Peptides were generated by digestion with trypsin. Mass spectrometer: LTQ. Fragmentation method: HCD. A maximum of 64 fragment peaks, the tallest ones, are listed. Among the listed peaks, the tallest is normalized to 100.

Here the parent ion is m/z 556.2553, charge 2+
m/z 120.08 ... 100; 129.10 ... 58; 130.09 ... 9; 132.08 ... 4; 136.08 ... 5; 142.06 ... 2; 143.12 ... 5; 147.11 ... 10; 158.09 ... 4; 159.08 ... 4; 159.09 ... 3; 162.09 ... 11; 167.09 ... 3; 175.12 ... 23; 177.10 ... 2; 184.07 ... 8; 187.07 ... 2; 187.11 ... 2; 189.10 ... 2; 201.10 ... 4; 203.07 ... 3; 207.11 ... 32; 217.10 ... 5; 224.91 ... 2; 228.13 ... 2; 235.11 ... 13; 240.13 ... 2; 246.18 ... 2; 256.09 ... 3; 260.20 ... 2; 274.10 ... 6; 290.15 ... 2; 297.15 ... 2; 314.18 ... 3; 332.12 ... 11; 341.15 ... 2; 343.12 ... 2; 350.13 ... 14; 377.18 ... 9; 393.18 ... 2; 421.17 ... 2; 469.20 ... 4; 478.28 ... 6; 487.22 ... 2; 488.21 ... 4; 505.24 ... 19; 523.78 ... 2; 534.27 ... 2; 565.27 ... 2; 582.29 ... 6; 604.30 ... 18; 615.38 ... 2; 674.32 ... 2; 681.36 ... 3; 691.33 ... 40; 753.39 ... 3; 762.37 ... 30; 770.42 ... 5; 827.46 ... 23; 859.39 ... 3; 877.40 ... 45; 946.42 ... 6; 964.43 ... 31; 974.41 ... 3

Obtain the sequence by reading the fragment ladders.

For precursor m/z 556.2553 and charge 2+: neutral mass 1110.496 Da.

y series, reading in from the C-terminus, initial value water plus a proton (19.018):
y1 175.12: +156.10 = R
y2 290.15: +115.03 = D
y3 377.18: +87.03 = S
y4 505.24: +128.06 = Q
y5 604.30: +99.06 = V
y6 691.33: +87.03 = S
y7 762.37: +71.04 = A
y8 877.40: +115.03 = D
y9 964.43: +87.03 = S
Last y ion to whole peptide (MH+): 147.07 = F

b ladder (N-terminus first), start = proton (1.007):
b2 235.11: +234.10 = a gap (could be A + Y, or F + S, or H + P, in either order)
b3 350.13: +115.02 = D
b4 421.17: +71.04 = A

Peptide matched to the spectrum: FSDASVQSDR, computed mass 1110.494 Da.

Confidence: high, 99%
Ion assignments: 175.12 y(1), 290.15 y(2), 377.18 y(3), 505.24 y(4), 604.30 y(5), 691.33 y(6), 762.37 y(7), 877.40 y(8), 964.43 y(9), 235.11 b(2), 350.13 b(3), 421.17 b(4), 158.09 y(1)-NH3, 487.22 y(4)-H2O, 488.21 y(4)-NH3, 859.39 y(8)-H2O, 946.42 y(9)-H2O, 217.10 b(2)-H2O, 332.12 b(3)-H2O, 207.11 a(2), 393.18 a(4), 159.08 int. AS, 187.07 int. DA, 187.11 int. SV, 203.07 int. SD, 228.13 int. VQ, 256.09 int. SDA-H2O, 274.10 int. SDA, 120.08 imm. F